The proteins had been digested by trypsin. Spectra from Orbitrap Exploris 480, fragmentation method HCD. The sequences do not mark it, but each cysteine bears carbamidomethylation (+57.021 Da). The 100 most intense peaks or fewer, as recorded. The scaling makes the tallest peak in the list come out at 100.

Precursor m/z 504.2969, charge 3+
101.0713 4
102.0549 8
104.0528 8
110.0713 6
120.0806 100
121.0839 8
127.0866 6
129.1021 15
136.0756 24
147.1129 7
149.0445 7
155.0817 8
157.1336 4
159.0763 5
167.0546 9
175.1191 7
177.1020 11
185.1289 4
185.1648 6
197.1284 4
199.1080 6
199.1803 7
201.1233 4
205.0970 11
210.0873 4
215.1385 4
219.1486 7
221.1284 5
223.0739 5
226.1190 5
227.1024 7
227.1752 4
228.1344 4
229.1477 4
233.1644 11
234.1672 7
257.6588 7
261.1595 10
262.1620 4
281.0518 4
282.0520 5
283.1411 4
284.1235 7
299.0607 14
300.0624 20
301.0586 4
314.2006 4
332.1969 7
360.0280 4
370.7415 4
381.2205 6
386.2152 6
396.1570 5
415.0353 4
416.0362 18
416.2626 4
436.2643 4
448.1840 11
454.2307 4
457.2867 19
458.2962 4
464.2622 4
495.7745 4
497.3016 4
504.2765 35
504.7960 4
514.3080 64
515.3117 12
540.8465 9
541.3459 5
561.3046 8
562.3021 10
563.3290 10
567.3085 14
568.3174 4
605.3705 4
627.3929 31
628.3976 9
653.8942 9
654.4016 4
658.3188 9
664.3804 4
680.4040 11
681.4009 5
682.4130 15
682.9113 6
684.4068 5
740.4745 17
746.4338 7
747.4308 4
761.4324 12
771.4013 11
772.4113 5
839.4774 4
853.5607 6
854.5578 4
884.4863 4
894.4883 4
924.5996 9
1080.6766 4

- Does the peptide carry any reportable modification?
  No, nothing to report.

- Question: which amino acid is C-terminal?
  K = lysine.

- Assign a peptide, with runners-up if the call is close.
  FGPEGVALLLGPGRK, probability 0.99

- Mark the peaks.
  147.1129 y1 | 457.2867 y4 | 229.1477 y4^2 | 514.3080 y5 | 257.6588 y5^2 | 627.3929 y6 | 314.2006 y6^2 | 740.4745 y7 | 370.7415 y7^2 | 853.5607 y8 | 924.5996 y9 | 1080.6766 y11 | 540.8465 y11^2 | 605.3705 y12^2 | 653.8942 y13^2 | 436.2643 y13^3 | 682.4130 y14^2 | 205.0970 b2 | 658.3188 b7 | 771.4013 b8 | 884.4863 b9 | 129.1021 y1-18 | 177.1020 a2 | 127.0866 GP-28 internal | 155.0817 GP internal | 157.1336 AL-28 internal | 185.1289 AL internal | 199.1080 PE-28 internal | 199.1803 LL-28 internal | 227.1024 PE internal | 227.1752 LL internal | 228.1344 GVA internal | 284.1235 GPE internal | 454.2307 PEGVA internal | 102.0549 immonium E | 120.0806 immonium F | 121.0839 immonium F isotope | 515.3117 y5 isotope | 541.3459 y11^2 isotope | 628.3976 y6 isotope | 654.4016 y13^2 isotope | 682.9113 y14^2 isotope | 772.4113 b8 isotope | 854.5578 y8 isotope